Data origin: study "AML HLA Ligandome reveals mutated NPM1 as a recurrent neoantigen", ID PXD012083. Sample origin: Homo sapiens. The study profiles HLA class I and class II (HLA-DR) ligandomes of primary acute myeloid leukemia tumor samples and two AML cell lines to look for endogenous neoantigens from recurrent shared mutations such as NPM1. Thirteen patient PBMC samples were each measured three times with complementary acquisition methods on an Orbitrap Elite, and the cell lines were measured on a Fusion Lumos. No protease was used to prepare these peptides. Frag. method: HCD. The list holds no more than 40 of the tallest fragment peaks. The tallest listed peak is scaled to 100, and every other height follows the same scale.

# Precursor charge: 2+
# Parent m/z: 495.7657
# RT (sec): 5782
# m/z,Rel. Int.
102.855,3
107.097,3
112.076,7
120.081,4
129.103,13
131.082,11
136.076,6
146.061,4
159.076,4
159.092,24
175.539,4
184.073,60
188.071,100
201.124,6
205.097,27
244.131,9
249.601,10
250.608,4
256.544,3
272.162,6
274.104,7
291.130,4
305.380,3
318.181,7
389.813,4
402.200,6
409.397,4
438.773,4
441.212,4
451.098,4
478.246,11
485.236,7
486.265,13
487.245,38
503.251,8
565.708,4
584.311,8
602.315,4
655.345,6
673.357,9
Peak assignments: 487.245 p-NH3²⁺; 205.097 y1; 159.092 immonium W; 131.082 a2; 673.357 b7; 584.311 b6-H2O; 503.251 b5; 485.236 b5-H2O; 318.181 y2; 274.104 b3; 272.162 internal TVA; 402.200 b4; 655.345 b7-H2O; 602.315 b6; 159.076 b2
Hits:
1. SADKTVALW | almost certain, 99%
Calculated monoisotopic mass: 989.5182 Da
Mass error: -1.4 ppm
Cleavages seen: 7 of 8